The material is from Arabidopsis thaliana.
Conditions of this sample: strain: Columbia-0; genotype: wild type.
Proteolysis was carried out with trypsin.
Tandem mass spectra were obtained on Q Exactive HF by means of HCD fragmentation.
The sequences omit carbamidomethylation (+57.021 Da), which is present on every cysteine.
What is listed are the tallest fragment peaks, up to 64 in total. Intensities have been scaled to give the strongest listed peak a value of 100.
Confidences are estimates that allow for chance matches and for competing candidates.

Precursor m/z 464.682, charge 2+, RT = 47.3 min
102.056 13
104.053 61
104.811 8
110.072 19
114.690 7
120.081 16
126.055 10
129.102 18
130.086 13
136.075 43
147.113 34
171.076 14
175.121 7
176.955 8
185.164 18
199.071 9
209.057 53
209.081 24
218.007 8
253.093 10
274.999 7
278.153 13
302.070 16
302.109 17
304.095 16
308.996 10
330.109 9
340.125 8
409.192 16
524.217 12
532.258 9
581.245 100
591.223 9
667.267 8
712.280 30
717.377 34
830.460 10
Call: ESMGDMMK
Probability: 99%
Monoisotopic mass: 927.3500 Da; Share of listed intensity explained: 48%; Cleavages seen: 6 of 7; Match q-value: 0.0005; Measured neutral mass: 927.349 Da; Order taken from the database: E1-S2
Fragment ions: 147.113 [y1], 278.153 [y2], 409.192 [y3], 524.217 [y4], 581.245 [y5], 712.280 [y6], 129.102 [y1-H2O], 130.086 [y1-NH3], 199.071 [b2-H2O], 330.109 [b3-H2O], 102.056 [a1], 304.095 [internal MGD], 104.053 [imm. M]